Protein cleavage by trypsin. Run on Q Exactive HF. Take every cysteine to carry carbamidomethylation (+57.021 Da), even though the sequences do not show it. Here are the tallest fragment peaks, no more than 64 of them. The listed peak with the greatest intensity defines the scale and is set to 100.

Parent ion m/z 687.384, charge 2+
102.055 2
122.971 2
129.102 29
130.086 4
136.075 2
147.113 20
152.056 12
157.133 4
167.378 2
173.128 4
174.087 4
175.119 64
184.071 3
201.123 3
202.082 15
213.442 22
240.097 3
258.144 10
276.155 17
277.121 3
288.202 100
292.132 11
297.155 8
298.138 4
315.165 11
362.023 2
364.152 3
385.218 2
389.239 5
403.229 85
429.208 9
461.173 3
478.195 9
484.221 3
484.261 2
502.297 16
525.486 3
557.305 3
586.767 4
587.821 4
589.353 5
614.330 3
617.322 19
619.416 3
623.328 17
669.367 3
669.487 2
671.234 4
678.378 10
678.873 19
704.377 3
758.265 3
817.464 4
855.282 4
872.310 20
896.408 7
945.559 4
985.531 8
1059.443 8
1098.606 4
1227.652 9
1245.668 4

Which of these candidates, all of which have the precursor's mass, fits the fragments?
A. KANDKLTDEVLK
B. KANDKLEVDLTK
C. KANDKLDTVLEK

Answer: C
b and y ion matches: 11 for A, 11 for B and 16 for C.

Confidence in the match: 0.98
Assigned peaks: 102.055 [E immonium]; 129.102 [y1-H2O+]; 130.086 [y1-NH3+]; 147.113 [y1+]; 258.144 [y2-H2O+]; 276.155 [y2+]; 297.155 [b3-NH3+]; 389.239 [y3+]; 429.208 [b4+]; 484.261 [b9-H2O++]; 557.305 [b5+]; 587.821 [y10++]; 589.353 [y5+]; 614.330 [b11++]; 623.328 [y11++]; 678.378 [prec-H2O++]; 678.873 [prec-NH3++]; 704.377 [y6+]; 817.464 [y7+]; 945.559 [y8+]; 985.531 [b9+]; 1098.606 [b10+]; 1227.652 [b11+]; 1245.668 [y11+]